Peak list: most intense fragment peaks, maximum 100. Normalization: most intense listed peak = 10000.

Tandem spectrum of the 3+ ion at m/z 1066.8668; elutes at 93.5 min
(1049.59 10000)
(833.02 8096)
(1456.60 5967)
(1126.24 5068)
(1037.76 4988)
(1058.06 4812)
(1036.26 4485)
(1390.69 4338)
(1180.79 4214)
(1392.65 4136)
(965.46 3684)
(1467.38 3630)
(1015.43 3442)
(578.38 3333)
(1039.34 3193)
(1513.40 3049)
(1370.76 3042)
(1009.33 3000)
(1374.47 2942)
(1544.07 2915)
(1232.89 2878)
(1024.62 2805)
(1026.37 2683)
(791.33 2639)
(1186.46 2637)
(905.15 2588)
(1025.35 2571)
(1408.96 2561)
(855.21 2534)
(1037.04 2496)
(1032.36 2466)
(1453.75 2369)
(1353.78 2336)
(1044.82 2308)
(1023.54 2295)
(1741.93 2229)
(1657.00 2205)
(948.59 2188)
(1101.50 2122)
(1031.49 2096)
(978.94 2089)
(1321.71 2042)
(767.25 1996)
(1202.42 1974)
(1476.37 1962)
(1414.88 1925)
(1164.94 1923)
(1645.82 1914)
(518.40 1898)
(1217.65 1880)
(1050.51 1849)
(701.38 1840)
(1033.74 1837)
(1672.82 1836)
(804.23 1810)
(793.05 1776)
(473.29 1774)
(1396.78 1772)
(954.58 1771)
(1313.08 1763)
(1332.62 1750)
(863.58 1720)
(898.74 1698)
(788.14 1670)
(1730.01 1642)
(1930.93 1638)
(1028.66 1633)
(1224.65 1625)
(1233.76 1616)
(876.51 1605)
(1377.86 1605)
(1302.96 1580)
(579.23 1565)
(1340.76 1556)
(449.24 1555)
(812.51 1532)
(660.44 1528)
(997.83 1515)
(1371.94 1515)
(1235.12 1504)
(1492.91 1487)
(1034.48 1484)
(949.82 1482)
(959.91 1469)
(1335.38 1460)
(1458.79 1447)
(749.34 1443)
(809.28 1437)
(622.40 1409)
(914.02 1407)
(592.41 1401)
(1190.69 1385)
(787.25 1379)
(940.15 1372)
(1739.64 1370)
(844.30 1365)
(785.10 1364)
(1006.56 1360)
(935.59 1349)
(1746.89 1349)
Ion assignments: nothing assigned
Sequences that fit: none found

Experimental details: Sample from Haloferax volcanii. Recorded for this sample: strain: H66; genotype: wild type; material: cells; extract: cytosolic fraction; medium: Hv-Ca medium with uracil; time: exponential phase (OD650 0.6-0.74). The proteins underwent trypsin digestion. The instrument was LTQ Orbitrap Velos, and the fragmentation method was CID. Fragment m/z values are accurate only to about 0.5.